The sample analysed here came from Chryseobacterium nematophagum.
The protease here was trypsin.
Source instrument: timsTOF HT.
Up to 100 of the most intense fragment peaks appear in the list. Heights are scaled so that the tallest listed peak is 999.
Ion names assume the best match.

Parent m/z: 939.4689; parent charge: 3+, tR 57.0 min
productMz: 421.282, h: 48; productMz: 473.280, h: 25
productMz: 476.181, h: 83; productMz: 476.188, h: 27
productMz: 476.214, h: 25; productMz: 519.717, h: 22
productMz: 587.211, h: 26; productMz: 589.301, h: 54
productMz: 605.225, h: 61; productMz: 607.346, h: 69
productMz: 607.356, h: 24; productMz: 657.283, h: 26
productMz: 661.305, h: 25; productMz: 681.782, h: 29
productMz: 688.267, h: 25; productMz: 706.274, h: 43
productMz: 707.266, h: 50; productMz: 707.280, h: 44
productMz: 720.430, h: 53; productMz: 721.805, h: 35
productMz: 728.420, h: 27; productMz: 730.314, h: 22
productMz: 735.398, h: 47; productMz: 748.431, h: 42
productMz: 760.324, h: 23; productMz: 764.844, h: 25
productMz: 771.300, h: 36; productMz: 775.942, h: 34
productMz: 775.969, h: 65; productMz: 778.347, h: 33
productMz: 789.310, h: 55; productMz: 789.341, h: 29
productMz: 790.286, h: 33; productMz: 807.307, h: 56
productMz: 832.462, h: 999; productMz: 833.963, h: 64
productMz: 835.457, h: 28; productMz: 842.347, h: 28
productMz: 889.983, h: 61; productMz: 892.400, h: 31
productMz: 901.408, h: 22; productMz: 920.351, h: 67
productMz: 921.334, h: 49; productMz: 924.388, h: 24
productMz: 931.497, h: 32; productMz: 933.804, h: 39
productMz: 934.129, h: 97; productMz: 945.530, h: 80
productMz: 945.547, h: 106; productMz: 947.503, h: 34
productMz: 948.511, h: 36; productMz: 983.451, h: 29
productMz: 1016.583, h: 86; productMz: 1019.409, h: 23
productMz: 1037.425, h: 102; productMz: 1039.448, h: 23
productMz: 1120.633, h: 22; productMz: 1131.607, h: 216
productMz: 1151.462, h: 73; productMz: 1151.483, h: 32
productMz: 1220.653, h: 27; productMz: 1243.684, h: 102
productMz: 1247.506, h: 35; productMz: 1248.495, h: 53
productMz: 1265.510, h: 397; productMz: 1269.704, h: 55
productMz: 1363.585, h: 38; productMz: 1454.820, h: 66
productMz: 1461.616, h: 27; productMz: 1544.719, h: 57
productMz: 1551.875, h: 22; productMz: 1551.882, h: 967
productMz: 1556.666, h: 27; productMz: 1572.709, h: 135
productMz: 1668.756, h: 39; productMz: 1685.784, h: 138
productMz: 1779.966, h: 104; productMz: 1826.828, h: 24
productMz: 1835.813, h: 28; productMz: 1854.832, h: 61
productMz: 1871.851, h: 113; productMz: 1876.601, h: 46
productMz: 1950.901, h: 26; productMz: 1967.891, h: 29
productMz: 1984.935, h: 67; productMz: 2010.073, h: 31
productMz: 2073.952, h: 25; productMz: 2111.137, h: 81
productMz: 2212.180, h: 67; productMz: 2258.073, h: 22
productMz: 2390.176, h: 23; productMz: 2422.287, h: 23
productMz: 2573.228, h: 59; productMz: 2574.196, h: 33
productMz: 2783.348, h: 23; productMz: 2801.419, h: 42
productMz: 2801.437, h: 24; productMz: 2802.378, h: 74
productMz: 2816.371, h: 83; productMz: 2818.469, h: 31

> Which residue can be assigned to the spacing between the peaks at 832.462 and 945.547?
They sit 113.085 apart, and that matches leucine or isoleucine (L/I) (residue mass 113.084).

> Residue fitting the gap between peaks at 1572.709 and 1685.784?
It works out to 113.075, which fits leucine or isoleucine (L/I) (residue mass 113.084).

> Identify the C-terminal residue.
K, lysine.

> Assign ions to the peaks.
421.282 int(PPLI), 473.280 y(8)^2, 476.181 b(4), 476.214 int(PTYN), 587.211 b(5)-H2O, 589.301 int(PTYNI), 605.225 b(5), 607.346 int(PPLIN[Deamidated]A), 688.267 b(6)-H2O, 706.274 b(6), 735.398 y(6), 789.310 b(7)-H2O, 807.307 b(7), 832.462 y(7), 920.351 b(8)-H2O, 931.497 y(17)-NH3^2, 933.804 parent-NH3^3, 945.547 y(8), 1016.583 y(9), 1019.409 b(9)-H2O, 1037.425 b(9), 1131.607 y(10), 1151.462 b(10), 1220.653 y(22)^2, 1247.506 b(11)-H2O, 1248.495 b(11)-NH3, 1265.510 b(11), 1454.820 y(13), 1544.719 a(14), 1551.875 y(14), 1572.709 b(14), 1668.756 b(15)-NH3, 1685.784 b(15), 1779.966 y(16), 1854.832 b(17)-NH3, 1871.851 b(17), 1967.891 b(18)-NH3, 1984.935 b(18), 2010.073 y(18), 2111.137 y(19), 2212.180 y(20), 2422.287 y(22)-H2O, 2573.228 b(23), 2816.371 parent

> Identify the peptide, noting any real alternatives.
TC[Carbamidomethyl]DVETTMVNNPPLIN[Deamidated]ALPTYNIPK, probability 0.99

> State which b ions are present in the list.
b4, b5, b6, b7, b9, b10, b11, b14, b15, b17, b18 and b23.

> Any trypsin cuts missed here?
Zero.

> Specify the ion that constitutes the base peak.
The ion at m/z 832.462 is y(7), corresponding to the last 7 residues (PTYNIPK), charge 1+.